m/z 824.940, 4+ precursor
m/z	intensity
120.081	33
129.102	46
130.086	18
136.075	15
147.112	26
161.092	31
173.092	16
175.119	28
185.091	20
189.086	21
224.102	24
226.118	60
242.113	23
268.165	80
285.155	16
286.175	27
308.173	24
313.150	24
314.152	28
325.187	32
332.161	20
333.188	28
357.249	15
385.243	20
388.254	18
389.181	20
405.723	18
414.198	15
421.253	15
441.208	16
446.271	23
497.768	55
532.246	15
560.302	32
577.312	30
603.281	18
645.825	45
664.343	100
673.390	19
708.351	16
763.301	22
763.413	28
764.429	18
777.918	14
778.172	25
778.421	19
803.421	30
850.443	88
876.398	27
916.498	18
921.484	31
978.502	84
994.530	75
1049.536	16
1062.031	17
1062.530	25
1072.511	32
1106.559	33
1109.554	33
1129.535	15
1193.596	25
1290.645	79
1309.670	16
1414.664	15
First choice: TSPQVLGHILKPGTTESGALSLDPSHIGDLQK
Chance of being right: 0.90
Modifications: none
Chemical formula: C144H238N40O48
Explained intensity: 34%
Bonds covered: 11 of 31
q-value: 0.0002
Species: Mus musculus
Measured neutral mass: 3295.731 Da
Order not shown by the fragments: T1-S2, P3-Q4, V5-K11, P12-L20, S21-L22, P24-S25, G28-D29, L30-Q31
Fragment annotation:
129.10 y1-H2O
130.09 y1-NH3
147.11 y1
161.09 a2
189.09 b2
308.17 int(LGH)
313.15 int(SPQ)
325.19 int(PQV)
385.24 int(ALSL)
388.25 y3
405.72 y7++
414.20 b4
421.25 int(LGHI)
497.77 y9++
560.30 y5
673.39 y6
708.35 y21+++
777.92 y30++++
778.17 y30++++ isotope
778.42 y30++++ 2nd isotope
994.53 y9
1062.03 y21++
1062.53 y21++ isotope
1109.55 y10
1309.67 y12
Looks chimeric with: VMTIPYQPMPASSPVIC[Carbamidomethyl]AGGQDR, charge 3, m/z 825.73; its peaks: y1 175.12, b3 332.16, y5 532.25, y6 603.28, y8 876.40, y10 1072.51, y14 1414.66

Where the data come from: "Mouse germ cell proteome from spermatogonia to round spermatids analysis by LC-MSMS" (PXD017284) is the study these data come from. Sample organism: Mus musculus. Sample conditions: material: male germ cells; fraction: fraction 4. Peptides were produced with trypsin as the protease. How were the spectra acquired? On Q Exactive HF, using HCD.